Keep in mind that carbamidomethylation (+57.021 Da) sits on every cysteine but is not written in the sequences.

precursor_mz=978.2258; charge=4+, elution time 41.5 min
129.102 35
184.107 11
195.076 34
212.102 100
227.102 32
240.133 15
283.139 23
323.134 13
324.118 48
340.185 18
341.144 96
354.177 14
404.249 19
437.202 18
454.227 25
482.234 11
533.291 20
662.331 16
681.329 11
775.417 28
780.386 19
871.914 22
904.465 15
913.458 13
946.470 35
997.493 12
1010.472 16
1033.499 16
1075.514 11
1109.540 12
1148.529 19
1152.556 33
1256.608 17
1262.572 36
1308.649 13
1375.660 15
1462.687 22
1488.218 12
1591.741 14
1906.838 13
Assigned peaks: 129.102 is y1-H2O, 184.107 is a2, 195.076 is b2-NH3, 212.102 is b2, 227.102 is int. PE, 283.139 is int. PNA, 323.134 is b3-H2O, 324.118 is b3-NH3, 340.185 is int. PEL, 341.144 is b3, 354.177 is int. PNAA, 404.249 is y3, 437.202 is b4-NH3, 454.227 is b4, 482.234 is int. PNAAQ, 533.291 is y4, 662.331 is y5, 775.417 is y6, 904.465 is y7, 1010.472 is y17^2, 1033.499 is y8, 1148.529 is y9, 1152.556 is y30^3, 1262.572 is y10, 1375.660 is y11, 1462.687 is y12, 1591.741 is y13, 1906.838 is y16
Leading candidate: NPELPNAAQAQKEEQLKIDEAESLNDEELEEKEK as its M+1 isotope, low; alternatively NPELPNAAQAQ[+0.9840]KEEQLKIDEAESLNDEELEEKEK, very low; alternatively NPELPNAAQAQKEEQ[+0.9840]LKIDEAESLNDEELEEKEK, very low; alternatively NPELPN[+0.9840]AAQAQKEEQLKIDEAESLNDEELEEKEK, very low
Protein match: SWI/SNF-related matrix-associated actin-dependent regulator of chromatin subfamily A member 5 (SMARCA5, O60264) | Residues: 803-836 | Observed mass: 3908.874 Da (M+1 peak)

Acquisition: Organism of origin: Homo sapiens. Experimental condition: clinical group: histologically normal; time: fetal; material: heart; extract: basic reversed-phase peptide fractionation; method: basic reversed-phase fractionation, LTQ Orbitrap Elite; fraction: 03. The protease here was trypsin. Fragmentation technique: HCD.